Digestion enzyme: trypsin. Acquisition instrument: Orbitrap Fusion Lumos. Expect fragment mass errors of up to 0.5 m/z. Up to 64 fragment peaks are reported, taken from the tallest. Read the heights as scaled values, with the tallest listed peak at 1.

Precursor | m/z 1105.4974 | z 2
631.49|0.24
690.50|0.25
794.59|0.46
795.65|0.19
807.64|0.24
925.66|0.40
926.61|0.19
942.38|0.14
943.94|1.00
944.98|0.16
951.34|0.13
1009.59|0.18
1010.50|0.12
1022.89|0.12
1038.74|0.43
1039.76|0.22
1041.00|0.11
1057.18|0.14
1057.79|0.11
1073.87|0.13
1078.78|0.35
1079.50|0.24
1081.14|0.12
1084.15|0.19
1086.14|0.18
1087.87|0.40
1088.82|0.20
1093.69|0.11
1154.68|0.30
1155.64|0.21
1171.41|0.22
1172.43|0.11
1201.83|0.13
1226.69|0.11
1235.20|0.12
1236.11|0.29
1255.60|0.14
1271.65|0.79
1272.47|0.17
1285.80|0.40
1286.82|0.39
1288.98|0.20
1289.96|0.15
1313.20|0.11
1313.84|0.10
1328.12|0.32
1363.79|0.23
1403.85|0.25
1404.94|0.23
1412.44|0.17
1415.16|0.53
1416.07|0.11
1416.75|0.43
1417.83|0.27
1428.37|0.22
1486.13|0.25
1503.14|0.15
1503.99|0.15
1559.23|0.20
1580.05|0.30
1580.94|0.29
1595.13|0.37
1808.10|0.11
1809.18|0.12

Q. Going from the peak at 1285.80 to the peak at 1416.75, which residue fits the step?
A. The spacing of 130.95 matches methionine (M), whose residue mass is 131.04.

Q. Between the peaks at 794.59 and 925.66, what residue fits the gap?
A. It works out to 131.07, which fits methionine (M) (residue mass 131.04).

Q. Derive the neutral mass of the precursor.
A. It comes to 2208.980 Da, via (m/z − 1.00728) × 2.

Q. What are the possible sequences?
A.
1) (+42.01)-SWQTYVDSYLMYDLGNGR (prob. 99%)

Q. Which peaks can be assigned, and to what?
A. 631.49 y6 | 690.50 b5-H2O | 794.59 y7 | 795.65 y7 M+1 | 807.64 b6 | 925.66 y8 | 926.61 y8 M+1 | 1009.59 b8 | 1010.50 b8 M+1 | 1038.74 y9 | 1039.76 y9 M+1 | 1154.68 b9-H2O | 1201.83 y10 | 1285.80 b10 | 1286.82 b10 M+1 | 1403.85 y12 | 1404.94 y12 M+1 | 1416.75 b11 | 1417.83 b11 M+1 | 1580.05 b12 | 1580.94 b12 M+1 | 1808.10 b14 | 1809.18 b14 M+1

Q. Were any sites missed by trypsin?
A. It has none.